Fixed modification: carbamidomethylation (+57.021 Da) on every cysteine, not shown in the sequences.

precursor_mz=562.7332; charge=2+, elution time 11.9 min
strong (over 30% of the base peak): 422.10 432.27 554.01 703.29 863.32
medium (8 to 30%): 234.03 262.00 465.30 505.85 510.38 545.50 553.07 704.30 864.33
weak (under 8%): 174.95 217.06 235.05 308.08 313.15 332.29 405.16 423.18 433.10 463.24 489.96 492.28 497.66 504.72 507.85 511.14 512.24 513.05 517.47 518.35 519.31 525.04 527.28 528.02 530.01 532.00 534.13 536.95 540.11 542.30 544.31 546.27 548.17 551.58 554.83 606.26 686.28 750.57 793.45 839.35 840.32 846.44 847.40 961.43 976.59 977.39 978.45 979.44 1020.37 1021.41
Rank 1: NFCPNCGQK - 0.99
Mods: only the fixed ones; Molecular formula: C45H69N15O15S2; Calculated monoisotopic mass: 1123.4539 Da; Matched intensity: 70%; Cleavages seen: 4 of 8; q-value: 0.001; Termini: one end was not made by the enzyme; Stretches of unproven order: P4-Q8
Peak identities:
234.03,a_2
262.00,b_2
405.16,b_3-NH3
422.10,b_3
423.18,b_3 isotope
432.27,y_7++
505.85,y_8++
554.01,precursor-H2O++
686.28,y_6-NH3
703.29,y_6
704.30,y_6 isotope
863.32,y_7
864.33,y_7 isotope
961.43,b_8-NH3
978.45,b_8
979.44,b_8 isotope

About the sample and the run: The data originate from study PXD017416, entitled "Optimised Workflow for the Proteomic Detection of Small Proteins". The material is from Bacillus subtilis subsp. subtilis str. 168. Sample details: strain: 168 trp+; material: cells (intracellular proteins); extract: Lys-C digest; method: LTQ Orbitrap Elite, CID. Fragmentation technique: CID. Fragments were measured at unit resolution, so match them within 0.5 m/z.